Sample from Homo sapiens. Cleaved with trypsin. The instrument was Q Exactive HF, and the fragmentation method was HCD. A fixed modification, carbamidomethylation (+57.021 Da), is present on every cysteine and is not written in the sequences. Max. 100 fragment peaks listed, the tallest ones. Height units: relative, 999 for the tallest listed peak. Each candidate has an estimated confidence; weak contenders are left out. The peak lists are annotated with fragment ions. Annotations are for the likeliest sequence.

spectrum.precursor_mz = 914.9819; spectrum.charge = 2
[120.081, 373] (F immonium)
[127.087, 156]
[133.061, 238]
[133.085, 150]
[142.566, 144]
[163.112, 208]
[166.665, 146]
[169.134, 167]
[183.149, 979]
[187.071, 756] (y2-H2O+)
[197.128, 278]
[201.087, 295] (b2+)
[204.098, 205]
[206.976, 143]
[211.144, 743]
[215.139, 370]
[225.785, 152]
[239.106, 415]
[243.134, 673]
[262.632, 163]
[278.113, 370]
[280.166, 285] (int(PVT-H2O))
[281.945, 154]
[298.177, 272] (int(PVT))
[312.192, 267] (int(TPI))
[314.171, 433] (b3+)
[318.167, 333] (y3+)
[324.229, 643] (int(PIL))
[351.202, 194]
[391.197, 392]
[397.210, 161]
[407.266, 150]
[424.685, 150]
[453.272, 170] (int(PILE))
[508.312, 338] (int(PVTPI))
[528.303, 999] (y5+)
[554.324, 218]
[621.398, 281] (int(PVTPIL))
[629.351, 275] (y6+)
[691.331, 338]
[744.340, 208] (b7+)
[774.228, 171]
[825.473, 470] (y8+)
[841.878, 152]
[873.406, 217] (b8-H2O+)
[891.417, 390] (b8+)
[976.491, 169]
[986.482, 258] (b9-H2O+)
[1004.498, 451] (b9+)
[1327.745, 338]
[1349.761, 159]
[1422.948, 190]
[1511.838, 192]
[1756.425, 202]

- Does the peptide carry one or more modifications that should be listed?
  None to report.

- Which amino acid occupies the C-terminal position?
  The residue is glycine (G).

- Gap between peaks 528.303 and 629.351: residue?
  The observed gap, 101.048, agrees with the residue mass of threonine (T), 101.048.

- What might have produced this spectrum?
  AELATEEFLPVTPILEG, probability 99%